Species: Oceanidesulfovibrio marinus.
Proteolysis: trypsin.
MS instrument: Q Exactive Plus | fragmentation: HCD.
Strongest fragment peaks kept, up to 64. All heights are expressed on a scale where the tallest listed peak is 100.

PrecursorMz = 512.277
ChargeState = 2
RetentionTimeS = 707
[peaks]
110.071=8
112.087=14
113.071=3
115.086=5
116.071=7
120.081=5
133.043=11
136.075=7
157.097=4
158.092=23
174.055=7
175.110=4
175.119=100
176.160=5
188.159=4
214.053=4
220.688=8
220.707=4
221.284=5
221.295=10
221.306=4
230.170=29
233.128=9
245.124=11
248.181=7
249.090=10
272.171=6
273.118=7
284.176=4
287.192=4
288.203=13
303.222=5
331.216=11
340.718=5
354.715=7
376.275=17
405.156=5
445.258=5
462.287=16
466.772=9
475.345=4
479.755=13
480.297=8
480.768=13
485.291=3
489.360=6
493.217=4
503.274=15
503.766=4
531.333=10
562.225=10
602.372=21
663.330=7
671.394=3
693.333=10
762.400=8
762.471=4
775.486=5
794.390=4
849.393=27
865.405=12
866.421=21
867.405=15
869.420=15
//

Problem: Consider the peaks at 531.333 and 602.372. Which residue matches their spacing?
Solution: The gap comes to 71.039. The residue that fits is alanine (A), residue mass 71.037.

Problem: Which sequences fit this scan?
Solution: (+229.16)-TSLAC(+57.02)SR
Chance of being right: 0.98

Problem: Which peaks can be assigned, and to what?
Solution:
112.087,R-NH3 immonium
133.043,C(cam) immonium
158.092,y1-NH3
175.119,y1
230.170,tag ion
245.124,y2-NH3
303.222,a1
331.216,b1
405.156,y3-NH3
493.217,y4
503.274,precursor-H2O++
503.766,precursor-NH3++
531.333,b3
602.372,b4
693.333,y6
762.400,b5

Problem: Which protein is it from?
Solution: Type II secretion system protein GspE N-terminal domain-containing protein (E8L03_06720, A0ABX6NER7), residues 431 to 437; it is shared, with other genes numbering 1.

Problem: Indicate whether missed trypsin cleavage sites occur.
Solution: No, none.

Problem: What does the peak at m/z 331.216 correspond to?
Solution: m/z 331.216 is labelled b1, which refers to the first residue (T), charge 1+.